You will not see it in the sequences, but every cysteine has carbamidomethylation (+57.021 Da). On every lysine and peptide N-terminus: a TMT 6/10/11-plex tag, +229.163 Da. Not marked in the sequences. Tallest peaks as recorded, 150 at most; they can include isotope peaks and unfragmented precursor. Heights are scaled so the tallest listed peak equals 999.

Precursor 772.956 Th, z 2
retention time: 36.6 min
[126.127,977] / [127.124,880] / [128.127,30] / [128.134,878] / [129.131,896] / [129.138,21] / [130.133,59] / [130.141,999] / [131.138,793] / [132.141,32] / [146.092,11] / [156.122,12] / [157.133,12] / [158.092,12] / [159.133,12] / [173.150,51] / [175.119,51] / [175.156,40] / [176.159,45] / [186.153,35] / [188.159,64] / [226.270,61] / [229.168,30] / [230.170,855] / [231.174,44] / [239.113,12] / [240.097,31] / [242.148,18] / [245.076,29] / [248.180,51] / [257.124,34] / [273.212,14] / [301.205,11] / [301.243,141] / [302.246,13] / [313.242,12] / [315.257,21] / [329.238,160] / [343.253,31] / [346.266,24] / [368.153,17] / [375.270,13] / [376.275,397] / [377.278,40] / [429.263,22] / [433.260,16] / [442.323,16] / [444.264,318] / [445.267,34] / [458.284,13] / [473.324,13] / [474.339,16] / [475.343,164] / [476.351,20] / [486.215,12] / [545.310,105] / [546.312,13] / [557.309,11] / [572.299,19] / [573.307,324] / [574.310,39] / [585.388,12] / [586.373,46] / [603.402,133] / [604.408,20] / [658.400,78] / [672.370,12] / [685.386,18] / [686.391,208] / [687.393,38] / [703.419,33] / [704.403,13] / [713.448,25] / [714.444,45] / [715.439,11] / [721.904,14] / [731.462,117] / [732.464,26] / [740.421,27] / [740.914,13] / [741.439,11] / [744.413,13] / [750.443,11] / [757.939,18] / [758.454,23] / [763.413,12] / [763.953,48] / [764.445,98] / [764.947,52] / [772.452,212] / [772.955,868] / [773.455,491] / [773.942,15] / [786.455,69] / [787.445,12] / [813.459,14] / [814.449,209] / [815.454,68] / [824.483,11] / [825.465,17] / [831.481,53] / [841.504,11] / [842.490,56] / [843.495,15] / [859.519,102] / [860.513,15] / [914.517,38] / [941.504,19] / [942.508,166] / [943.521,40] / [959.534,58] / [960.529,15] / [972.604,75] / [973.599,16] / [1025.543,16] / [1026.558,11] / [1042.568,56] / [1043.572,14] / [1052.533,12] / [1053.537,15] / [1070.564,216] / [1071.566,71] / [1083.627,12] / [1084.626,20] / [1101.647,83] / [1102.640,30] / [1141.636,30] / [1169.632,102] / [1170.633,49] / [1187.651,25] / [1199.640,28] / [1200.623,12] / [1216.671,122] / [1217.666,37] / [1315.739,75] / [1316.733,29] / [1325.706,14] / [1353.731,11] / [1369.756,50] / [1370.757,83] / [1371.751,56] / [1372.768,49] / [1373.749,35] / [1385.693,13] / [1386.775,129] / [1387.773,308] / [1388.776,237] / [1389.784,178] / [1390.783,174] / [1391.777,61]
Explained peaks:
376.275 → y1 +K
475.343 → y2 +V
603.402 → y3 +Q
731.462 → y4 +Q
859.519 → y5 +Q
972.604 → y6 +L
1101.647 → y7 +E
1216.671 → y8 +D
329.238 → b1 +V
444.264 → b2 +D
573.307 → b3 +E
686.391 → b4 +L
814.449 → b5 +Q
942.508 → b6 +Q
1070.564 → b7 +Q
1169.632 → b8 +V
585.388 → y3-H2O
586.373 → y3-NH3
713.448 → y4-H2O
842.490 → y5-NH3
1083.627 → y7-H2O
1084.626 → y7-NH3
1199.640 → y8-NH3
1053.537 → b7-NH3
301.243 → a1
545.310 → a3
658.400 → a4
786.455 → a5
914.517 → a6
1042.568 → a7
1141.636 → a8
763.953 → p-H2O++
764.445 → p-NH3++
772.955 → p++
242.148 → int. LQ
245.076 → int. DE
257.124 → int. QQ
486.215 → int. DELQ
230.170 → cleaved tag
126.127 → reporter ion
127.124 → reporter ion
128.127 → reporter ion
128.134 → reporter ion
129.131 → reporter ion
129.138 → reporter ion
130.133 → reporter ion
130.141 → reporter ion
131.138 → reporter ion
132.141 → reporter ion M+1
231.174 → cleaved tag M+1
302.246 → a1 M+1
377.278 → y1 M+1
445.267 → b2 M+1
476.351 → y2 M+1
546.312 → a3 M+1
574.310 → b3 M+1
604.408 → y3 M+1
687.393 → b4 M+1
732.464 → y4 M+1
764.947 → p-NH3++ M+1
773.455 → p++ M+1
815.454 → b5 M+1
843.495 → y5-NH3 M+1
973.599 → y6 M+1
1043.572 → a7 M+1
1071.566 → b7 M+1
1170.633 → b8 M+1
1217.666 → y8 M+1
Proposed sequence: VDELQQQVK
How sure: confident, 99%
Next best: -
Mods: only the fixed ones; Elemental formula: C62[13C]8H119N15[15N]2O21; Calculated monoisotopic mass: 1543.8976 Da; Matched intensity: 79%; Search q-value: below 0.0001; Protein match: Golgin subfamily A member 5 (GOLGA5, Q8TBA6); Position in protein: 407-415; Observed mass: 1543.897 Da; Order taken from the database: none

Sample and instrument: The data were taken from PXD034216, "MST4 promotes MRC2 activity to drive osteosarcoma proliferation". organism=Homo sapiens. Recorded for this sample: strain: SaOS-2; material: osteosarcoma cells; tmt mix: MST4 overexpression and empty vector control, three replicates each. The protein sample was treated with trypsin for digestion. Instrument: Orbitrap Fusion (fragmentation by HCD).